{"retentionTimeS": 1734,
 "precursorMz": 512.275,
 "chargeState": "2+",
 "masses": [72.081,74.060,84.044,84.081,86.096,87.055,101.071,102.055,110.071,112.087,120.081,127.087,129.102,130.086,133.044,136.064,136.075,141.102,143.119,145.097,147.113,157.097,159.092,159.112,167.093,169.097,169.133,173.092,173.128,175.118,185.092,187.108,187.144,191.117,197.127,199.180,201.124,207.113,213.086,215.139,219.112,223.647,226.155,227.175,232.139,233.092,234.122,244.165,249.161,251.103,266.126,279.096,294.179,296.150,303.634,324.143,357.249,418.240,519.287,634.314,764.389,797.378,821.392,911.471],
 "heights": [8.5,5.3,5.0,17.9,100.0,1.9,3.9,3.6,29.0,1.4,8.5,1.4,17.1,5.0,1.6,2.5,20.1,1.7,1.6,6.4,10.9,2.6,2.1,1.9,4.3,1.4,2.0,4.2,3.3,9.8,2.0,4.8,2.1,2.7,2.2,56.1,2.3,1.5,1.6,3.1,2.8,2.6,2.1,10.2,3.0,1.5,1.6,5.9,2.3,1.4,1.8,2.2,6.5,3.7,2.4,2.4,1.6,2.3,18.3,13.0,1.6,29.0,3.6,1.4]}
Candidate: LIYDTK[Carboxymethyl]GR
Assignment confidence: 0.75
Alternatives: none found
Precursor neutral mass: 1022.535 Da
Peak annotations: 175.118 = y1 | 232.139 = y2 | 418.240 = y3 | 519.287 = y4 | 634.314 = y5 | 797.378 = y6 | 227.175 = b2 | 199.180 = a2 | 251.103 = internal YD-CO | 279.096 = internal YD | 74.060 = imm T | 86.096 = imm L/I | 112.087 = imm R-NH3 | 136.075 = imm Y

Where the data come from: Species listed for the study: Caenorhabditis elegans and Homo sapiens. The proteins had been digested by trypsin. Which instrument and fragmentation? Q Exactive HF and HCD.